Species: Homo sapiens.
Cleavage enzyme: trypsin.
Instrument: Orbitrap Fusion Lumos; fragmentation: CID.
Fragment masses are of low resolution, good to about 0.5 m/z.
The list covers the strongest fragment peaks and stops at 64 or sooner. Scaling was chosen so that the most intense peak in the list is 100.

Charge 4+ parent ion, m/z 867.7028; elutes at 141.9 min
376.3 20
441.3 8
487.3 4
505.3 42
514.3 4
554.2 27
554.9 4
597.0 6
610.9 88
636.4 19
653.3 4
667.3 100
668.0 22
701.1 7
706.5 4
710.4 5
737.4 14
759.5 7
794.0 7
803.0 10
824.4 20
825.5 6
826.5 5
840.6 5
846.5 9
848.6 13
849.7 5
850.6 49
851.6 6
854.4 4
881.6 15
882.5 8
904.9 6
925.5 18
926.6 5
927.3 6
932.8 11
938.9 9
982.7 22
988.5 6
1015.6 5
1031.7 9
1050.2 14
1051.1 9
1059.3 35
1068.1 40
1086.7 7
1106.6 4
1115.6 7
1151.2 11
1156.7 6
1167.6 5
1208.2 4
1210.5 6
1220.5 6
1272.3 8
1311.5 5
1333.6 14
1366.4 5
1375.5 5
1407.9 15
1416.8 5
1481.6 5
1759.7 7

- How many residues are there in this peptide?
  The peptide is 28 residues long.

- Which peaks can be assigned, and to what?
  {"y1": 376.3, "b6++": 441.3, "y2-H2O": 487.3, "y2": 505.3, "b2": 514.3, "b8++": 554.2, "b9++": 610.9, "y3": 636.4, "b10++": 667.3, "b4": 710.4, "y4": 737.4, "b12++": 759.5, "b13++": 803.0, "y5": 824.4, "y5 isotope": 825.5, "b14-H2O++": 850.6, "b6": 881.6, "b6 isotope": 882.5, "y6": 925.5, "y6 isotope": 926.6, "y15++": 932.8, "b17++": 1015.6, "y18-H2O++": 1059.3, "y18++": 1068.1, "b19++": 1086.7, "y19-H2O++": 1115.6, "b20++": 1151.2, "y8": 1167.6, "b21++": 1208.2, "b9": 1220.5, "b22++": 1272.3, "b10": 1333.6, "b24++": 1366.4, "b25-H2O++": 1407.9, "b25++": 1416.8}

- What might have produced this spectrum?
  [+229.1629]-HFPVGNPEILPSSLPSQAAENQTSTMEK[+229.1629]
Certainty: 99%
Close rivals: none